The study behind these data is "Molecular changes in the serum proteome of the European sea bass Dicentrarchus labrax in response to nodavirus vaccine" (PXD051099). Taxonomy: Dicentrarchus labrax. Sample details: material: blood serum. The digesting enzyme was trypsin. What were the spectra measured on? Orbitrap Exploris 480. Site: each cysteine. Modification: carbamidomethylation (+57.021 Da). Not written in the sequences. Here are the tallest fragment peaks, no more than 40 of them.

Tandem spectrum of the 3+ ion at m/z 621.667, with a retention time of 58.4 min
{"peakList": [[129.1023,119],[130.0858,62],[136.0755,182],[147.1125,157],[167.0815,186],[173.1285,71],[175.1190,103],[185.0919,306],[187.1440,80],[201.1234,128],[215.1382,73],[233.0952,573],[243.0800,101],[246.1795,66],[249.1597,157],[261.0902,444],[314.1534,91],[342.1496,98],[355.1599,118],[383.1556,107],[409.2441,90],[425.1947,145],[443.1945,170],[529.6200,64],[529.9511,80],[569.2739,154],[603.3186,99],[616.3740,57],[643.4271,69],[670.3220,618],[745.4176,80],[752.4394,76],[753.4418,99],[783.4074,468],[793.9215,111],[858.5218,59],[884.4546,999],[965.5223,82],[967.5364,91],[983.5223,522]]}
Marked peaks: 136.0755 (imm. Y), 175.1190 (y(1)), 249.1597 (a(2)), 529.6200 (y(14)+++), 529.9511 (y(14)+++ 13C), 643.4271 (y(5)), 793.9215 (y(14)++)
Match: LYPEDGETTTILNIKR
Est. probability: 0.60
Other possibilities: nothing close
Observed mass: 1861.979 Da